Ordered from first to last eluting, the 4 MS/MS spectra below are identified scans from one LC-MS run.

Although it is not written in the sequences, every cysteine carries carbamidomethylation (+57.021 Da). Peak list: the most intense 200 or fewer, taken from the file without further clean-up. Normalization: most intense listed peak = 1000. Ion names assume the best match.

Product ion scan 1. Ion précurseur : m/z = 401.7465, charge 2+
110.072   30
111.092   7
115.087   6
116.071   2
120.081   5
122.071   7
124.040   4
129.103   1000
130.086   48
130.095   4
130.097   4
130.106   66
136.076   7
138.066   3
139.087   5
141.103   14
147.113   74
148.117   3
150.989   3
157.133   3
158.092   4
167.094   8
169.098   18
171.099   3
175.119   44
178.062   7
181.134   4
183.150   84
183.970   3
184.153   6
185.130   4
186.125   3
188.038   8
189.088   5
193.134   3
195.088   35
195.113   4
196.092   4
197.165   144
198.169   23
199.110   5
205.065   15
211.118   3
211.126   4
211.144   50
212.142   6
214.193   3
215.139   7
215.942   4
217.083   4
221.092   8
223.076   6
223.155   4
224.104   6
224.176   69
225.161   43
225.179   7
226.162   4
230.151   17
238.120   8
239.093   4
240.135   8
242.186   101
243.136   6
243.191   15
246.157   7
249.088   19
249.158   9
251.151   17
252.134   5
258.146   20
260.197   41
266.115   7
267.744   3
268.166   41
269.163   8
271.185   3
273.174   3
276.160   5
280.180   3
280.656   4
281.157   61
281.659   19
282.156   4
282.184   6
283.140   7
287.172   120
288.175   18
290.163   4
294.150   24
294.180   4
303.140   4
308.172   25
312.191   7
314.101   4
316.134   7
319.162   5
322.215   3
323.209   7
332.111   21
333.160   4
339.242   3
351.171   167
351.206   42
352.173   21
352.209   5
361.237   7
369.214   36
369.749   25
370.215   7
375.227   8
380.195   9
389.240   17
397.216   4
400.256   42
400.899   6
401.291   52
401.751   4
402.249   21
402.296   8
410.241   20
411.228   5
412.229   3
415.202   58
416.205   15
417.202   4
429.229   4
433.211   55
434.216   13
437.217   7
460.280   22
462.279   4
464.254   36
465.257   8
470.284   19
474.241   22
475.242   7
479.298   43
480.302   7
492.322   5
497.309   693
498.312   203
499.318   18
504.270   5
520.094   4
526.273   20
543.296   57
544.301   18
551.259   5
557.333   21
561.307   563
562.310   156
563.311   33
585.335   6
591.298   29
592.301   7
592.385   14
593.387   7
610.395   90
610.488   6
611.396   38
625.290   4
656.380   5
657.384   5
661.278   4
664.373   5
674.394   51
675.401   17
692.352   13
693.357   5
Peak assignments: 129.10 y1-H2O, 130.09 y1-NH3, 147.11 y1, 148.12 y1 M+1, 214.19 a2, 224.18 b2-H2O, 225.16 b2-NH3, 225.18 b2-H2O M+1, 226.16 b2-NH3 M+1, 230.15 y2-CH4SO, 242.19 b2, 243.19 b2 M+1, 249.16 y5-CH4SO^2, 268.17 internal-PIG, 281.16 y5^2, 281.66 y5^2 M+1, 287.17 y3-CH4SO, 288.18 y3-CH4SO M+1, 294.15 y2, 322.22 b3-NH3, 333.16 y3-H2O, 339.24 b3, 351.17 y3, 352.17 y3 M+1, 369.75 precursor-CH4SO^2, 400.26 y4-CH4SO, 415.20 internal-PIGM(+15.99), 416.21 internal-PIGM(+15.99) M+1, 464.25 y4, 465.26 y4 M+1, 492.32 b5-NH3, 497.31 y5-CH4SO, 498.31 y5-CH4SO M+1, 499.32 y5-CH4SO M+2, 561.31 y5, 562.31 y5 M+1, 563.31 y5 M+2, 592.39 b6-CH4SO, 593.39 b6-CH4SO M+1, 610.40 y6-CH4SO, 611.40 y6-CH4SO M+1, 656.38 b6, 674.39 y6, 675.40 y6 M+1
Putative peptide: KLPIGM(+15.99)K
Confidence: very strong, 99%
Competing matches: -

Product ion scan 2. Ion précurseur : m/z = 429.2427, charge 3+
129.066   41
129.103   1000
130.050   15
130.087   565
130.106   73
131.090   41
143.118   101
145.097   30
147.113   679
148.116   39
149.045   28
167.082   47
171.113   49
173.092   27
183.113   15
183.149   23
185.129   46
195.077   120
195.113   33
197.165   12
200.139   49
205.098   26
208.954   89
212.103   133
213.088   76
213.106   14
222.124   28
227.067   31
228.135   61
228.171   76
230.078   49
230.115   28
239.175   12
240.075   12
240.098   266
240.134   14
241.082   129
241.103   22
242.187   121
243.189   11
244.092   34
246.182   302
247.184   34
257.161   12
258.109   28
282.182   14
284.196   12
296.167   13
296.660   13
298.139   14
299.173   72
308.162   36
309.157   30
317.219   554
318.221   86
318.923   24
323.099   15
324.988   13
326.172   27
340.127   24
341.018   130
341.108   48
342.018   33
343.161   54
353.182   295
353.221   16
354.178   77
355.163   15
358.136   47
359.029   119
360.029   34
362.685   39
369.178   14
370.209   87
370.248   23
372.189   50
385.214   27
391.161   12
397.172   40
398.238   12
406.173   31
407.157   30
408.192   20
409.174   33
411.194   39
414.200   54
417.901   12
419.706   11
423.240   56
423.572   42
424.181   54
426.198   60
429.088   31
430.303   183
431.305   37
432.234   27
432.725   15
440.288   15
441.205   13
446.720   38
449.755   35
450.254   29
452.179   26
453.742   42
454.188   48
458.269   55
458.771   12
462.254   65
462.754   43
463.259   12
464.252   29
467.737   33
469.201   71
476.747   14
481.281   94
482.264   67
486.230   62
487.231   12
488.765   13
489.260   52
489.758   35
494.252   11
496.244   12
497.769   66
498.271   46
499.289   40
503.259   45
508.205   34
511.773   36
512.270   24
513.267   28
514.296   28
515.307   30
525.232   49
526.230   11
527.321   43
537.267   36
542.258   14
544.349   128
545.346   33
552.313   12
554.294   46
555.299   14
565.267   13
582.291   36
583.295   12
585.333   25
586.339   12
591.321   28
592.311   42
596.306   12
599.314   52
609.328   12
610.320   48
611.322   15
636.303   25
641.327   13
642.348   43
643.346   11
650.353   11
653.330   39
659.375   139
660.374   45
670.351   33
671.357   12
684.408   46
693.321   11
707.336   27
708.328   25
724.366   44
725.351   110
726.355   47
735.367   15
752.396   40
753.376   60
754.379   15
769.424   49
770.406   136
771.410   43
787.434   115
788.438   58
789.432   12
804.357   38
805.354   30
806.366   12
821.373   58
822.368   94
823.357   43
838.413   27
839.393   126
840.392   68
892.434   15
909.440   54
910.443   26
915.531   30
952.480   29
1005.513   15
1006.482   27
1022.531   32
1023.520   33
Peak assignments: 129.10 y1-H2O, 130.09 y1-NH3, 130.11 y1-H2O M+1, 131.09 y1-NH3 M+1, 143.12 internal-AV-CO, 147.11 y1, 148.12 y1 M+1, 171.11 internal-AV, 185.13 internal-IA, 200.14 internal-NI-CO, 228.14 internal-NI, 228.17 y2-H2O, 230.08 internal-DN, 230.12 a2, 240.10 b2-H2O, 241.08 b2-NH3, 241.10 b2-H2O M+1, 242.19 internal-LK, 243.19 internal-LK M+1, 244.09 internal-QD, 246.18 y2, 247.18 y2 M+1, 257.16 internal-KQ, 258.11 b2, 284.20 internal-IAV, 299.17 internal-NIA, 317.22 y3, 318.22 y3 M+1, 343.16 internal-DNI, 353.18 b3-H2O, 358.14 internal-QDN, 362.69 b6-H2O^2, 370.25 internal-LKQ, 372.19 internal-KQD, 385.21 y7-H2O^2, 414.20 internal-DNIA, 419.71 b7-H2O^2, 423.24 precursor-H2O^3, 423.57 precursor-H2O^3 M+1, 449.76 y8-NH3^2, 450.25 y8-NH3^2 M+1, 458.27 y8^2, 458.77 y8^2 M+1, 476.75 b8-NH3^2, 481.28 b4-H2O, 482.26 b4-NH3, 486.23 internal-KQDN, 487.23 internal-KQDN M+1, 499.29 b4, 511.77 b9-H2O^2, 512.27 b9-H2O^2 M+1, 527.32 y5-NH3, 544.35 y5, 610.32 b5-NH3, 611.32 b5-NH3 M+1, 642.35 y6-NH3, 643.35 y6-NH3 M+1, 659.38 y6, 660.37 y6 M+1, 724.37 b6-H2O, 725.35 b6-NH3, 726.36 b6-NH3 M+1, 769.42 y7-H2O, 770.41 y7-NH3, 771.41 y7-NH3 M+1, 787.43 y7, 788.44 y7 M+1, 838.41 b7-H2O, 839.39 b7-NH3, 840.39 b7-NH3 M+1, 915.53 y8, 952.48 b8-NH3, 1022.53 b9-H2O, 1023.52 b9-NH3
Putative peptide: QELKQDNIAVK
Confidence: very strong, 99%
Competing matches: -

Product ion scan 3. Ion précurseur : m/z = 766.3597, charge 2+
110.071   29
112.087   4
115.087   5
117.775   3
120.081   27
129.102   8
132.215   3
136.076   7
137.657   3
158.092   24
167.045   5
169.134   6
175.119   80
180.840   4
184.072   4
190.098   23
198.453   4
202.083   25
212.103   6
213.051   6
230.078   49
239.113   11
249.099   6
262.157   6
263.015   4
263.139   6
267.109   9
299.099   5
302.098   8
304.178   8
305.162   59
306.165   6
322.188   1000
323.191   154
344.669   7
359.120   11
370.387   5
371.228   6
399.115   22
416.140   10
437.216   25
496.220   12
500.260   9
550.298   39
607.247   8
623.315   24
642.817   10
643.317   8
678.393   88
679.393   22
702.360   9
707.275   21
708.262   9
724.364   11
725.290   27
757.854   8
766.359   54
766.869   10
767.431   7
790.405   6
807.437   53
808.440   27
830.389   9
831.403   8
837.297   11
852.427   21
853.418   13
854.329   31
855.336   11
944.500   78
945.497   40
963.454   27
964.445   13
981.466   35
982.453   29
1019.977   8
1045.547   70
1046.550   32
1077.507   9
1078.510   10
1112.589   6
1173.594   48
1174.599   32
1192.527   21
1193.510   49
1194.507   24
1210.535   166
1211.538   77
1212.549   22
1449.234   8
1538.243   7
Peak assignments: 110.07 H immonium, 112.09 R-NH3 immonium, 120.08 F immonium, 158.09 y1-NH3, 175.12 y1, 202.08 a2, 213.05 b2-NH3, 230.08 b2, 239.11 internal-TH, 249.10 internal-HE-H2O, 267.11 internal-HE, 302.10 internal-DEG, 304.18 y2-H2O, 305.16 y2-NH3, 306.17 y2-NH3 M+1, 322.19 y2, 323.19 y2 M+1, 359.12 b3, 371.23 internal-EKL, 399.12 b4-NH3, 416.14 b4, 437.22 y3, 550.30 y4, 642.82 y11-H2O^2, 643.32 y11-H2O^2 M+1, 678.39 y5, 679.39 y5 M+1, 707.28 b7-H2O, 708.26 b7-NH3, 725.29 b7, 757.85 precursor-NH3^2, 766.36 precursor^2, 790.41 y6-NH3, 807.44 y6, 808.44 y6 M+1, 837.30 b8-NH3, 854.33 b8, 855.34 b8 M+1, 944.50 y7, 945.50 y7 M+1, 1045.55 y8, 1046.55 y8 M+1, 1077.51 b10-H2O, 1078.51 b10-H2O M+1, 1173.59 y10, 1174.60 y10 M+1, 1192.53 b11-H2O, 1193.51 b11-NH3, 1194.51 b11-NH3 M+1, 1210.54 b11, 1211.54 b11 M+1, 1212.55 b11 M+2
Putative peptide: NDEGATHEKLDFR
Confidence: very strong, 99%
Competing matches: -

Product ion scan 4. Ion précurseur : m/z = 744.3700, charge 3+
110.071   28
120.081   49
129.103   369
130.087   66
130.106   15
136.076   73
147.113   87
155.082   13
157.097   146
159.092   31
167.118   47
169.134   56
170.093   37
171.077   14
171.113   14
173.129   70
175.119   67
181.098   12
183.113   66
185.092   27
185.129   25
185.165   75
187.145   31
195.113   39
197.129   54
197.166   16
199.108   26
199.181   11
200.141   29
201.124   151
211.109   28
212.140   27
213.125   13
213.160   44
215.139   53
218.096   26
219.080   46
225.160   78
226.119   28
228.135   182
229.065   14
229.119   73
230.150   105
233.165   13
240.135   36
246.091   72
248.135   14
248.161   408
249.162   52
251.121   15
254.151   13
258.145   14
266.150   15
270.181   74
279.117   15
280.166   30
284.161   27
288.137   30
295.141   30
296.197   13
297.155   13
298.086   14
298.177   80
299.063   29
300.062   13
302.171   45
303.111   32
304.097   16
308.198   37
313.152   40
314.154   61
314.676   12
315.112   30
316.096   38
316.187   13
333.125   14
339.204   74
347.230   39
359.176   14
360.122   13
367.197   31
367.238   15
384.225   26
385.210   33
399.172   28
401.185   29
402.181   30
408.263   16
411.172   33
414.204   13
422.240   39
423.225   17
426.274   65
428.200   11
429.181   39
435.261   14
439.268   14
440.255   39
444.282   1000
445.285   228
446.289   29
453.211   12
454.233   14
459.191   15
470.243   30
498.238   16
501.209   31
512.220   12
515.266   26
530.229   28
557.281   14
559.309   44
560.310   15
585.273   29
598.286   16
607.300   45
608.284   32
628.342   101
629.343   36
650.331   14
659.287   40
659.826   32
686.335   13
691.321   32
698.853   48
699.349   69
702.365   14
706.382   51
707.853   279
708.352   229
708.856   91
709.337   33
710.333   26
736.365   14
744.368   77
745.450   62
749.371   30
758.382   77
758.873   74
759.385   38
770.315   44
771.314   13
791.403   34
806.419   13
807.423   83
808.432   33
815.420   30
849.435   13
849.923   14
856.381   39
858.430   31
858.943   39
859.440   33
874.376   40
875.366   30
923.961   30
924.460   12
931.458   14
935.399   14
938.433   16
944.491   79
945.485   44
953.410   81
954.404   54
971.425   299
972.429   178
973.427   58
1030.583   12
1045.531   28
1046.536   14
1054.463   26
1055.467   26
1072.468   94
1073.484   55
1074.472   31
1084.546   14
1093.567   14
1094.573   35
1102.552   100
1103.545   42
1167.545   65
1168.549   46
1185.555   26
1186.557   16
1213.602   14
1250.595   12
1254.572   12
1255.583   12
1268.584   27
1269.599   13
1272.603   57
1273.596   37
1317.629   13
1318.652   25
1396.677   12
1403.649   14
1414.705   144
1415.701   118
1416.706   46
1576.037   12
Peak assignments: 110.07 H immonium, 120.08 F immonium, 129.10 a2, 130.09 y1-NH3, 130.11 a2 M+1, 147.11 y1, 157.10 b2, 169.13 internal-PV-CO, 171.11 internal-TP-CO, 173.13 internal-SL-CO, 181.10 internal-TP-H2O, 183.11 internal-SL-H2O, 185.09 internal-PS, 185.17 internal-VL-CO, 187.15 internal-LT-CO, 197.13 internal-PV, 199.11 internal-TP, 201.12 internal-SL, 213.16 internal-VL, 215.14 internal-LT, 219.08 internal-MS, 229.12 internal-LN(+0.98), 230.15 y2-H2O, 248.16 y2, 249.16 y2 M+1, 270.18 b3, 280.17 internal-PVT-H2O, 284.16 internal-SLT-H2O, 295.14 internal-PSQ-H2O, 298.18 internal-PVT, 302.17 internal-SLT, 313.15 internal-PSQ, 347.23 y3, 367.20 b4-H2O, 385.21 b4, 426.27 y4-H2O, 444.28 y4, 445.29 y4 M+1, 446.29 y4 M+2, 498.24 b5-H2O, 501.21 internal-HTFD, 559.31 y5, 560.31 y5 M+1, 585.27 b6-H2O, 607.30 y11-NH3^2, 608.28 internal-PSQGTH, 650.33 y12-H2O^2, 698.85 y13-H2O^2, 699.35 b7-NH3, 706.38 y6, 707.85 y13^2, 708.35 y13^2 M+1, 708.86 y13^2 M+2, 744.37 precursor^3, 749.37 y14-H2O^2, 758.38 y14^2, 807.42 y7, 808.43 y7 M+1, 849.44 y16-H2O^2, 849.92 y16-NH3^2, 858.43 y16^2, 923.96 y17^2, 924.46 y17^2 M+1, 944.49 y8, 1045.53 y9, 1046.54 y9 M+1, 1084.55 y10-H2O, 1102.55 y10, 1103.55 y10 M+1, 1213.60 y11-NH3, 1317.63 y12, 1396.68 y13-H2O, 1414.71 y13, 1415.70 y13 M+1, 1416.71 y13 M+2
Putative peptide: GVLN(+0.98)MSLTPSQGTHTFDPVTK
Confidence: very strong, 99%
Competing matches: -

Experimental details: The origin of the sample is Homo sapiens. enzyme=trypsin. Dissociation method: HCD.